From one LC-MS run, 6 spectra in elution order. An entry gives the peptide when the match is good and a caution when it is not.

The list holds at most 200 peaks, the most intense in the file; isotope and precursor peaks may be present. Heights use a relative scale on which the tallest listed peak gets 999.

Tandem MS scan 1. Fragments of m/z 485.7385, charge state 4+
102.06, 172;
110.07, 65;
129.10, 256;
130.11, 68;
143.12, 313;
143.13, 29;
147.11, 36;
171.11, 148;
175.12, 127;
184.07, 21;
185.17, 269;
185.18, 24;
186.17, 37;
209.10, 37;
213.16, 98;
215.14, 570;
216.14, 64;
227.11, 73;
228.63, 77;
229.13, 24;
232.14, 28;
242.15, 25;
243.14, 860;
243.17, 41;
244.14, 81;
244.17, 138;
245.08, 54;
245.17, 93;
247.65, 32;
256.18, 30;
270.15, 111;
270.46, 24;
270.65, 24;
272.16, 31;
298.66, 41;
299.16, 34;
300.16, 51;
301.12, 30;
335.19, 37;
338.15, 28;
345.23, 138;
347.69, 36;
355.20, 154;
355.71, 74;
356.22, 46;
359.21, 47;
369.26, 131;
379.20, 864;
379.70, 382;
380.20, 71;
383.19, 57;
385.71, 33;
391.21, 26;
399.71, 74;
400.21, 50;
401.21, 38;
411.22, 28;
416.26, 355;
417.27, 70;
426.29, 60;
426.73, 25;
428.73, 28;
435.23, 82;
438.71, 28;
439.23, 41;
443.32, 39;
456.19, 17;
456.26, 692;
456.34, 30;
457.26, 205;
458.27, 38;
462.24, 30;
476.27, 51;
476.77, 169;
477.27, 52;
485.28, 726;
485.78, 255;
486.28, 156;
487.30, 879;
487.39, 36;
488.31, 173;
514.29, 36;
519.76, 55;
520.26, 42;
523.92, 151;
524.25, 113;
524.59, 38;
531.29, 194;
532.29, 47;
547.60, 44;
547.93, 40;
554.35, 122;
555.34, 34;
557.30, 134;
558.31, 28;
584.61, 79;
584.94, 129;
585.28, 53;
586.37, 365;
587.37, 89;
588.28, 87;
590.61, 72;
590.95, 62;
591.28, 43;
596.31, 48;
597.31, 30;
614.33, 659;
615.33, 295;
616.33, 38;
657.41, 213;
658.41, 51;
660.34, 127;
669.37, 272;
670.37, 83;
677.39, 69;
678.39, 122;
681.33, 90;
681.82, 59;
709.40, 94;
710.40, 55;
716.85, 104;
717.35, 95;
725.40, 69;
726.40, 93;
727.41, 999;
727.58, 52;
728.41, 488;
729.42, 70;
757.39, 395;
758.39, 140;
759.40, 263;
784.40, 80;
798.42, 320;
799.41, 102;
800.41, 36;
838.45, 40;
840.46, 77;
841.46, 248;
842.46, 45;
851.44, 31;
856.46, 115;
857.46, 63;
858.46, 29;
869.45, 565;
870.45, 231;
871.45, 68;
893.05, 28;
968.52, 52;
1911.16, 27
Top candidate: GIEAHAWHGATDAEYRR - fairly high
Elemental formula: C84H122N28O26; Precursor error: +8.4 ppm; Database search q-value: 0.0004
Fragment matches:
  102.06 immonium E
  110.07 immonium H
  143.12 a2
  171.11 b2
  175.12 y1
  247.65 y3²⁺
  272.16 a3
  300.16 b3
  347.69 y5²⁺
  383.19 b7²⁺
  519.76 y9²⁺
  520.26 y9²⁺ 13C
  523.92 y13³⁺
  524.25 y13³⁺ 13C
  547.60 y14³⁺
  547.93 y14³⁺ 13C
  588.28 y10²⁺
  590.61 y15³⁺
  590.95 y15³⁺ 13C
  591.28 y15³⁺ 13C2
  681.33 y11²⁺
  716.85 y12²⁺
  717.35 y12²⁺ 13C
Probable second peptide in the scan: RVIGQDEAVAAVAR, charge 3, m/z 485.61; its peaks: b2 256.18, y3 345.23, b3 369.26, y4 416.26, b4 426.29, y5 487.30, b5 554.35, y6 586.37, y7 657.41, b6 669.37, b7 798.42, b8 869.45, b9 968.52

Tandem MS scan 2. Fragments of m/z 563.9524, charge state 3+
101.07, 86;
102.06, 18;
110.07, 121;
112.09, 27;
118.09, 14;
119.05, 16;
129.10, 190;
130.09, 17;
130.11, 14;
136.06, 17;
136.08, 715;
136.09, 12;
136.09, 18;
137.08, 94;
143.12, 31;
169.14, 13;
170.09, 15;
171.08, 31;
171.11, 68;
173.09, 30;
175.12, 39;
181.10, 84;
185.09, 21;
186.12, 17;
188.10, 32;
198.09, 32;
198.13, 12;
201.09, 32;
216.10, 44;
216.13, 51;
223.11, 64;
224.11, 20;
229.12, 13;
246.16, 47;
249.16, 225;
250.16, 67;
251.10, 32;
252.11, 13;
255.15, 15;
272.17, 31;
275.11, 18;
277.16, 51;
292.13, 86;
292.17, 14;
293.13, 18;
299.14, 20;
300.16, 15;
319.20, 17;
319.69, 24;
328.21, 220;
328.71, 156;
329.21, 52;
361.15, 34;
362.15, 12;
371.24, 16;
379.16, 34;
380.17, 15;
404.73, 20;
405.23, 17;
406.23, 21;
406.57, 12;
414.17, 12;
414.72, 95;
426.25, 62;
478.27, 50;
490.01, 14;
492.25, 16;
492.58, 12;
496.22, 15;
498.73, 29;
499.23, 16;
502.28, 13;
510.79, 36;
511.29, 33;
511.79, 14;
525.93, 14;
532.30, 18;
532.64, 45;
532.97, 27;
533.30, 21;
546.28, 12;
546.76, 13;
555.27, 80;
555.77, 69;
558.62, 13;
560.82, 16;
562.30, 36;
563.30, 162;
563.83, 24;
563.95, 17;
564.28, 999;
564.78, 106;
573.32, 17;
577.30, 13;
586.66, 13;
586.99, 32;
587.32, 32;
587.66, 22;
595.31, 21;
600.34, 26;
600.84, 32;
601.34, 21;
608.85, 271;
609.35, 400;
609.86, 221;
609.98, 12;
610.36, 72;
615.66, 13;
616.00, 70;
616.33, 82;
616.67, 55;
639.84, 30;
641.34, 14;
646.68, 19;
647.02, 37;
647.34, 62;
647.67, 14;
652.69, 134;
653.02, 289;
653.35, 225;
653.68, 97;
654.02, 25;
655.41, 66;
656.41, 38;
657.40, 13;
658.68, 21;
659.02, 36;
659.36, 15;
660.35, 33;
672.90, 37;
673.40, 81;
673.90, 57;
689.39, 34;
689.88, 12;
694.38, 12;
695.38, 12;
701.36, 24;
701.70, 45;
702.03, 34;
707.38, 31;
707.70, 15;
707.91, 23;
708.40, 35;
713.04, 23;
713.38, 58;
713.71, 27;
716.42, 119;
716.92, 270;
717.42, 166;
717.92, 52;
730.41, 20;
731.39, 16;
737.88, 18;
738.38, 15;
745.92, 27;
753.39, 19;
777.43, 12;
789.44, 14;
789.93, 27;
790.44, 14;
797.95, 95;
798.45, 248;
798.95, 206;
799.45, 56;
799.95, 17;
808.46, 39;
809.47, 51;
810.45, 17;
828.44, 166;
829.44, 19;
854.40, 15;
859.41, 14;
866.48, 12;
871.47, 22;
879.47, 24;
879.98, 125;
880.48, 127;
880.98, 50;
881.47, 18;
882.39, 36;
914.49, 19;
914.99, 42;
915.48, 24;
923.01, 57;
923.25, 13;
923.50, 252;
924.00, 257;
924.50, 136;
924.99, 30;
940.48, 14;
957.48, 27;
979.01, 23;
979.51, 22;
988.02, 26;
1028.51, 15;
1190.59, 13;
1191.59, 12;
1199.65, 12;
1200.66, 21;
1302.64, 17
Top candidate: NTHYETLHVYGKEV - low
Fragment matches:
  102.06 immonium E
  110.07 immonium H
  118.09 y1
  136.08 immonium Y
  137.08 immonium Y 13C
  188.10 a2
  198.09 b2-H2O
  216.10 b2
  229.12 y2-H2O
  498.73 b8²⁺
  499.23 b8²⁺ 13C
  525.93 y13³⁺
  577.30 y5-H2O
  595.31 y5
  660.35 y11-H2O²⁺
  694.38 y6
  737.88 y12²⁺
  738.38 y12²⁺ 13C
  859.41 b7
Probable second peptide in the scan: VAEPASFPGPR, charge 2, m/z 564.30; its peaks: b2 171.11, y2 272.17, b3 300.16, y4 426.25, b6 555.27, y5 573.32, y8 828.44, y9 957.48

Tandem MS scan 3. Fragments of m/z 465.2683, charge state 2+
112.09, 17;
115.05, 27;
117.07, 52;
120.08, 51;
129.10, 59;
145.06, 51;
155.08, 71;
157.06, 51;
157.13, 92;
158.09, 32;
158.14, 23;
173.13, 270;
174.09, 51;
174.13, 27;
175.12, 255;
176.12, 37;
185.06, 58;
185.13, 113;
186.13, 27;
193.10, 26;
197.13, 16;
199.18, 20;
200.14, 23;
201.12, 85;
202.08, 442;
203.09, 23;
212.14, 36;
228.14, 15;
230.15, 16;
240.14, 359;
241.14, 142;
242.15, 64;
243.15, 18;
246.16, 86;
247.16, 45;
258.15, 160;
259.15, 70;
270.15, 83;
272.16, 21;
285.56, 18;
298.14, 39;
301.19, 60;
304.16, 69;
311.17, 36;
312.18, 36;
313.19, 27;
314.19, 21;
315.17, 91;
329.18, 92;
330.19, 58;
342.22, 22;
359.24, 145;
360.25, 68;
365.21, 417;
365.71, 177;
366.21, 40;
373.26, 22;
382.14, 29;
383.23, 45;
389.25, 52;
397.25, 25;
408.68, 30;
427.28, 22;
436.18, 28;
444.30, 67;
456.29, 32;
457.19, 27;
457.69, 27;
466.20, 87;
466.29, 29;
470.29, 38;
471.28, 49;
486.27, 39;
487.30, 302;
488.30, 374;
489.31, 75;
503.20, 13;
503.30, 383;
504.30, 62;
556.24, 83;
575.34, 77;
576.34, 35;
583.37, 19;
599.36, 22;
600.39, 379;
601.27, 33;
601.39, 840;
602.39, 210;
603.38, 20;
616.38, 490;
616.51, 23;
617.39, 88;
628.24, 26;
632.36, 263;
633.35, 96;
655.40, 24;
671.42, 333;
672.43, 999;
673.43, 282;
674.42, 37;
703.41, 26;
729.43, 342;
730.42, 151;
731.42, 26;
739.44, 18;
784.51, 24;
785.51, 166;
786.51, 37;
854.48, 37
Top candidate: SLPGMAVVR - high
Elemental formula: C40H72N12O11S; Precursor error: +6.0 ppm; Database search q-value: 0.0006
Fragment matches:
  112.09 immonium R-NH3
  158.09 y1-NH3
  173.13 a2
  174.13 a2 13C
  175.12 y1
  176.12 y1 13C
  201.12 b2
  365.21 y7²⁺
  365.71 y7²⁺ 13C
  366.21 y7²⁺ 13C2
  373.26 y3
  444.30 y4
  575.34 y5
  576.34 y5 13C
  632.36 y6
Probable second peptide in the scan: GSLALQIAR, charge 2, m/z 464.78; its peaks: b2 145.06, y2 246.16, b3 258.15, b4 329.18, y3 359.24, y4 487.30, y5 600.39, y6 671.42, y7 784.51

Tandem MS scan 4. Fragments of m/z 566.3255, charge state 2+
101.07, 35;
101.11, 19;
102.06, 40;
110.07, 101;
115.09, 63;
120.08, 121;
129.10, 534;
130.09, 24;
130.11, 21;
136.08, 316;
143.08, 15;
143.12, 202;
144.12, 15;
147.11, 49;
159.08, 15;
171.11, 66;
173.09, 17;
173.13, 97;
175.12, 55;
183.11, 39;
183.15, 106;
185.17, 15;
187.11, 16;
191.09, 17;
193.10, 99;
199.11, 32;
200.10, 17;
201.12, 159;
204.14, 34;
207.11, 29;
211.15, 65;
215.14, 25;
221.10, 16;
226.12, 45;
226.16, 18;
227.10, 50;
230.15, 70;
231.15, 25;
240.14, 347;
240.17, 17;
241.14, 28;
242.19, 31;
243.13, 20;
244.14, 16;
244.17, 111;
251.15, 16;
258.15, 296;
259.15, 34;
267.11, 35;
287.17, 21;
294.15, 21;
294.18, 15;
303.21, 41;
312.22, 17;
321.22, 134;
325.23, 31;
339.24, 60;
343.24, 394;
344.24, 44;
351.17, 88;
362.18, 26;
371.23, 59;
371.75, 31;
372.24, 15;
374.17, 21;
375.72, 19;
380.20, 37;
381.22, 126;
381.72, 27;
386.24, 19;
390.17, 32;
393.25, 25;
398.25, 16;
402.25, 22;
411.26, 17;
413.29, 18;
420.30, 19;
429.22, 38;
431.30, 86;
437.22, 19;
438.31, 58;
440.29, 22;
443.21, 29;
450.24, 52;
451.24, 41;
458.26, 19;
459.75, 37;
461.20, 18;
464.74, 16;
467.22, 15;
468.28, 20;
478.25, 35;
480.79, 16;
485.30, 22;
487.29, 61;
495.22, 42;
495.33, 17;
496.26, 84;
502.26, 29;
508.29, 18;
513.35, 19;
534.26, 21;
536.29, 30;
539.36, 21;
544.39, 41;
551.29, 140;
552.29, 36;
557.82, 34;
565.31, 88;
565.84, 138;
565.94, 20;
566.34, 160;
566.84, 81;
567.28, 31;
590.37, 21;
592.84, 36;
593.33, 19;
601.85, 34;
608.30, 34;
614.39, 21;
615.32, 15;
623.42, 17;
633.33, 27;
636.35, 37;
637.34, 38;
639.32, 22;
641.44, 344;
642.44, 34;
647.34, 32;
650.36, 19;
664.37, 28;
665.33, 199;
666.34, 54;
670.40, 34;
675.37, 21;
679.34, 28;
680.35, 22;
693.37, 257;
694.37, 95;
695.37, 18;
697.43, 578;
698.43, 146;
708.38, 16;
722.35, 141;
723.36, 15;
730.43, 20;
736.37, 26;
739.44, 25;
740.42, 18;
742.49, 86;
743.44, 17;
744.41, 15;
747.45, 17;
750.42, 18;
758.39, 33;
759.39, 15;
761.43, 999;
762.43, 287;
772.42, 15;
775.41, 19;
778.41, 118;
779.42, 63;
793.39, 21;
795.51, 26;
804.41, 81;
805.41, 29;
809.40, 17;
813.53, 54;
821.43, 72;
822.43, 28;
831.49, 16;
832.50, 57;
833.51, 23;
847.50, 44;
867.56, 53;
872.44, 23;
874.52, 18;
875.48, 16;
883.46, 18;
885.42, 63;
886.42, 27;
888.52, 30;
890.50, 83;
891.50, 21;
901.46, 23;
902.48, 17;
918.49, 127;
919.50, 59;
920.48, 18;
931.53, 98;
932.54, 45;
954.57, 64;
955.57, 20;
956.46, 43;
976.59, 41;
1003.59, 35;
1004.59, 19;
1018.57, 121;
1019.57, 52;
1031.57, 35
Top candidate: ISGIPITVGM[Oxidation]K - fairly high
Elemental formula: C50H90N12O15S; Precursor error: -0.4 ppm; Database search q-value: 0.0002
Fragment matches:
  101.11 immonium K
  129.10 y1-H2O
  130.09 y1-NH3
  130.11 y1-H2O 13C
  147.11 y1
  173.13 a2
  183.11 b2-H2O
  201.12 b2
  230.15 a3
  231.15 a3 13C
  240.14 b3-H2O
  241.14 b3-H2O 13C
  258.15 b3
  259.15 b3 13C
  287.17 y3-CH4SO
  294.15 y2
  343.24 a4
  344.24 a4 13C
  351.17 y3
  371.23 b4
  372.24 b4 13C
  381.22 y7²⁺
  381.72 y7²⁺ 13C
  386.24 y4-CH4SO
  411.26 int PITV
  440.29 a5
  450.24 y4
  468.28 b5
  487.29 y5-CH4SO
  534.26 y5-NH3
  551.29 y5
  552.29 y5 13C
  615.32 int PITVGM[Oxidation]
  664.37 y6
  697.43 y7-CH4SO
  698.43 y7-CH4SO 13C
  744.41 y7-NH3
  761.43 y7
  762.43 y7 13C
  874.52 y8
  931.53 y9
  932.54 y9 13C
  954.57 y10-CH4SO
  955.57 y10-CH4SO 13C
  1018.57 y10
  1019.57 y10 13C
Probable second peptide in the scan: GYKFPEYATPIKVGK, charge 3, m/z 566.65; its peaks: y2 204.14, b2 221.10, y3 303.21, y4 431.30, b4 496.26, y5 544.39, y6 641.44, b6 722.35, y7 742.49, y8 813.53, b7 885.42, b8 956.46, y9 976.59

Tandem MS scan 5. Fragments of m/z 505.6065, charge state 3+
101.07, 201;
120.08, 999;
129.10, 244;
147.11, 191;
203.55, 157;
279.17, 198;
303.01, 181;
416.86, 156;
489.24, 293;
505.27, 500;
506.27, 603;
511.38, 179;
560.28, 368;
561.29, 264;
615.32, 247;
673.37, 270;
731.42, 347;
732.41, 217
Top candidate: FAPDALVQLADQAR - fairly high
Elemental formula: C67H107N19O21; Precursor error: +5.8 ppm; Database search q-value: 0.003
Fragment matches:
  101.07 immonium Q
  120.08 immonium F
  489.24 y4
  560.28 y5
  561.29 y5 13C
  615.32 b6
  673.37 y6

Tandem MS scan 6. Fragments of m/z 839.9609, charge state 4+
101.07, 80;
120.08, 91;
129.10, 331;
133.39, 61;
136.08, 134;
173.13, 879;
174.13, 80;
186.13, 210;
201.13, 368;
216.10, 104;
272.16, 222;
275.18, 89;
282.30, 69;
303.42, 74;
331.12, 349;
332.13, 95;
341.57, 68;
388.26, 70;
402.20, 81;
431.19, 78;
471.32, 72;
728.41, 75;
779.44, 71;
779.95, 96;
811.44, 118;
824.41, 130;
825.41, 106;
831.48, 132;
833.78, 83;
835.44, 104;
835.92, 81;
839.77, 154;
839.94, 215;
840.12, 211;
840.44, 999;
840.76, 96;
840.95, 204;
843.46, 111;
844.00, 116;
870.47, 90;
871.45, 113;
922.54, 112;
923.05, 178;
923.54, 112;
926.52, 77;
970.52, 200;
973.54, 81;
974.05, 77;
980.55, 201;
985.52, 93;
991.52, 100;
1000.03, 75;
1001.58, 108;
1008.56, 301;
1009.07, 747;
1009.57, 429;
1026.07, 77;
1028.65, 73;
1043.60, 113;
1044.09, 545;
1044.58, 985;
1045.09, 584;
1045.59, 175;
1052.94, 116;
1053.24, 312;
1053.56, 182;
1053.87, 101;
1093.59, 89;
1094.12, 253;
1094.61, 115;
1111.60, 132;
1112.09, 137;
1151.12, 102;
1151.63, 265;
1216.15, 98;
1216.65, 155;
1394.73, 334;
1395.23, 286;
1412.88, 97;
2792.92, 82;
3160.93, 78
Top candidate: TVAIGKPGMAPLGDYTVESLQNLGLWEKIAGK - fairly high
Elemental formula: C152H246N38O45S; Precursor error: +8.8 ppm; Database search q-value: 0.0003
Fragment matches:
  101.07 immonium Q
  129.10 y1-H2O
  136.08 immonium Y
  173.13 a2
  174.13 a2 13C
  186.13 y2-H2O
  201.13 b2
  272.16 b3
  275.18 y3
  388.26 y4
  831.48 y7
  835.44 p-H2O⁴⁺
  843.46 y15²⁺
  926.52 b10
  991.52 y28³⁺
  1001.58 y9
  1216.15 y22²⁺
  1216.65 y22²⁺ 13C

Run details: Biological source: Acididesulfobacillus acetoxydans. Conditions of this sample: strain: DSM 29876; material: cells; medium: anoxic basal medium with glycerol and yeast extract; time: mid-exponential phase; treatment: nitrate as electron acceptor (20 mM nitrate). The proteins were cleaved with trypsin. MS2 spectra: HCD, acquired on Orbitrap Exploris 480.